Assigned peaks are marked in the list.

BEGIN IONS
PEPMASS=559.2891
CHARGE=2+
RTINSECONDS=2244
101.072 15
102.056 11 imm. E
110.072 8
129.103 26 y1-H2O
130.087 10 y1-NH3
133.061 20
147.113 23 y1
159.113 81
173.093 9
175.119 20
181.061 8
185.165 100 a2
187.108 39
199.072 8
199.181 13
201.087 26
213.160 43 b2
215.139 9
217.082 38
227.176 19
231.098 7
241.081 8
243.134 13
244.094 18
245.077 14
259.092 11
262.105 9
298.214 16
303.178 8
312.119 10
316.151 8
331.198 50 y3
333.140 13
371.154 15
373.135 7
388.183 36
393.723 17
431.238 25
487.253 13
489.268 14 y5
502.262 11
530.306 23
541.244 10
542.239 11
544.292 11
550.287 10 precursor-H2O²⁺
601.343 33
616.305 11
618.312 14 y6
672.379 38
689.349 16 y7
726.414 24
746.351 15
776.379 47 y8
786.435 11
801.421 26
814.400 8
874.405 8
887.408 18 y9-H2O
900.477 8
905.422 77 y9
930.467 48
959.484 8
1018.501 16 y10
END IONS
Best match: VLESAEGTPSK 99%
Elemental formula: C47H80N12O19
Theoretical neutral mass: 1116.5663 Da
Explained intensity: 35%
Observed mass: 1116.564 Da
Order not shown by the fragments: G7-T8, P9-S10

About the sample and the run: Sample conditions: organism: Gallus gallus; fraction: high-pH fraction 7. Enzyme used for proteolysis: trypsin. Instrument: Q Exactive (fragmentation by HCD).